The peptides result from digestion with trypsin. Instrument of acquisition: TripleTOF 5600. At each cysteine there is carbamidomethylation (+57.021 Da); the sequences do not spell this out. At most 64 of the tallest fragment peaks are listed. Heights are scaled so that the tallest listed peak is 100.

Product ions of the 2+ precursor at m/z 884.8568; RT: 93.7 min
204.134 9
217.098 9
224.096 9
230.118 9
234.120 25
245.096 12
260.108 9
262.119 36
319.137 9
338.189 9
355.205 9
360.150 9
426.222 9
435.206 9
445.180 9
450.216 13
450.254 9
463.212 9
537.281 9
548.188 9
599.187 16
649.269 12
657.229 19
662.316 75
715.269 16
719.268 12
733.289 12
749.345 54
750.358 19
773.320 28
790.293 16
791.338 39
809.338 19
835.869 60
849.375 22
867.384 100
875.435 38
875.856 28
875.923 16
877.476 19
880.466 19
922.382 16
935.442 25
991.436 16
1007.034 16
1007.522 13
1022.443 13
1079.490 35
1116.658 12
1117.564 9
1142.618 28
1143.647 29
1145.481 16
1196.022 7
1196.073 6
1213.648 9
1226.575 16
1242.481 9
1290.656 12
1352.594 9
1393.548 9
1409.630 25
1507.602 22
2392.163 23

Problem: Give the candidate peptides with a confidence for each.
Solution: NFGGS[+79.9663]FGSWSPDM[+15.9949]VGK - 98%

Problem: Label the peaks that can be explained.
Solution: [(662.316, "y_6"), (835.869, "prec-98(2+)"), (749.345, "y_7"), (262.119, "b_2"), (1079.490, "y_10"), (875.856, "prec-18(2+)"), (234.120, "a_2"), (935.442, "y_8"), (1409.630, "y_14-98"), (1507.602, "y_14"), (922.382, "b_9-98"), (1226.575, "y_11"), (1022.443, "y_9"), (245.096, "b_2-17"), (649.269, "b_7-98"), (204.134, "y_2"), (319.137, "b_3"), (445.180, "b_5-98"), (1352.594, "y_13-98"), (1393.548, "y_12")]

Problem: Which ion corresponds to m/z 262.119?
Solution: That peak, m/z 262.119, is b_2: the first 2 residues (NF), charge 1+.